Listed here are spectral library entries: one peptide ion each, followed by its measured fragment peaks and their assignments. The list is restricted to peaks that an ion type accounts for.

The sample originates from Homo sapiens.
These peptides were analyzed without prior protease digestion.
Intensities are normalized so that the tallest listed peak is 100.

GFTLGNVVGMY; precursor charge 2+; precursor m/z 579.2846
182.0815:100 y1 | 136.0759:38 imm. Y | 288.1340:27 b3-H2O | 177.1016:25 a2 | 161.0744:18 internal GM-CO | 306.1444:17 b3
205.0975:16 b2 | 313.1211:16 y2 | 120.0787:16 imm. F | 189.0693:12 internal GM | 672.3366:12 b7-NH3 | 827.4374:10 b9-H2O
271.1408:10 internal GNV | 689.3613:9 b7 | 671.3455:7 b7-H2O | 845.4445:7 b9 | 828.4233:7 b9-NH3 | 384.2237:7 internal LGNV
469.2093:6 y4 | 256.1650:6 internal VVG | 573.2712:6 b6-NH3 | 370.1430:5 y3 | 387.2067:5 internal VVGM | 370.2098:5 internal GNVV
285.1559:5 internal LGN | 590.2902:4 b6 | 788.4279:4 b8 | 476.2568:4 b5
Certainty: 0.99